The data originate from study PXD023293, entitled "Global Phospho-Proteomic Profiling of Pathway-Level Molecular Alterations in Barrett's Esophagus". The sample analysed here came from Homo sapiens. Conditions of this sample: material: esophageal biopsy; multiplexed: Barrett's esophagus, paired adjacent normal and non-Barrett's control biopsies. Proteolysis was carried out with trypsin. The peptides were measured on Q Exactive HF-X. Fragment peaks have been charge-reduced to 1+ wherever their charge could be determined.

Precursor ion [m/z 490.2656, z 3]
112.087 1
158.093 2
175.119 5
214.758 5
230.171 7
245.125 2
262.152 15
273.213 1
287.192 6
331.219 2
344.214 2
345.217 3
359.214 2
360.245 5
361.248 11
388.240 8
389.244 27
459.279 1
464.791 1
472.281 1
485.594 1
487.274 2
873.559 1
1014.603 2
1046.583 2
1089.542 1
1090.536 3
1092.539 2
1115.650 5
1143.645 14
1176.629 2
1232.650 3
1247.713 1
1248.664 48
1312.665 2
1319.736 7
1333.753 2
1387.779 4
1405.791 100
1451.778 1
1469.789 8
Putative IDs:
1) [TMT6plex]-EQM[Oxidation]K[TMT6plex]SESR: 90%
Mods: a TMT 6/10/11-plex tag on the N-terminus, oxidation on M3 and a TMT 6/10/11-plex tag on K4
Formula: C54[13C]8H107N15[15N]2O21S
Calculated monoisotopic mass: 1467.7757 Da
Precursor error: -0.5 ppm
Matched intensity: 18%
Cleavages seen: 4 of 7
From protein: Asparagine--tRNA ligase, cytoplasmic (NARS1, O43776)
Precursor neutral mass: 1467.775 Da
Order not shown by the fragments: M3-E6
What each peak is: y2+ = 262.15, b6-CH4SO+ = 1143.65, cleaved tag = 230.17, y1+ = 175.12, b5-CH4SO+ = 1014.60, b1+ = 359.21, a1+ = 331.22, y1-NH3+ = 158.09, y2-NH3+ = 245.13, y7-CH4SO+ = 1046.58, b2+ = 487.27, immonium R-NH3 = 112.09, a2+ = 459.28